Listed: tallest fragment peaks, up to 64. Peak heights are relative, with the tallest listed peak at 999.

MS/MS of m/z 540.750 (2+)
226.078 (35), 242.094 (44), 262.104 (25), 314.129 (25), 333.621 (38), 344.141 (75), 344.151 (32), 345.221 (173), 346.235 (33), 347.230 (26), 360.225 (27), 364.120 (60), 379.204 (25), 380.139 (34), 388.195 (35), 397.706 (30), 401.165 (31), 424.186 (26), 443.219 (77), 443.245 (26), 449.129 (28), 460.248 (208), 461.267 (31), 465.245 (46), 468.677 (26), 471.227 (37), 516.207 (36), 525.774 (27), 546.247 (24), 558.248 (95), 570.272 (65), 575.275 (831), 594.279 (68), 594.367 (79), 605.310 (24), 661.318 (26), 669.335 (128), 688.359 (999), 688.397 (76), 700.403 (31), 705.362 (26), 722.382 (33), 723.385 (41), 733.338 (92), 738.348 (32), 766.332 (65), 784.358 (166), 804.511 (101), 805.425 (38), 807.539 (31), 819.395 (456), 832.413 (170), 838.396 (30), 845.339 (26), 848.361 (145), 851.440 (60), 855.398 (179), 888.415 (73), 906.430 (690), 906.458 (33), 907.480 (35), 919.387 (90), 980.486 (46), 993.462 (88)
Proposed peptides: {"SSSMLDDVAR": "very strong"}
Formula: C42H73N13O18S; Share of listed intensity explained: 59%; Bonds covered: 7 of 9; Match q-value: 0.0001; From protein: Fibrinogen gamma chain (fgg, A0A8D0CT84); Protein positions: 107-116; Precursor neutral mass: 1079.485 Da
Ions assigned: 262.10 (b3); 344.14 (internal LDD); 345.22 (y3); 401.17 (internal DDVA); 443.22 (y4-NH3); 460.25 (y4); 558.25 (y5-NH3); 575.28 (y5); 688.36 (y6); 819.40 (y7); 888.42 (y8-H2O); 906.43 (y8); 993.46 (y9)

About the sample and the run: Peptides were generated by digestion with trypsin. Analysis was carried out on timsTOF Pro.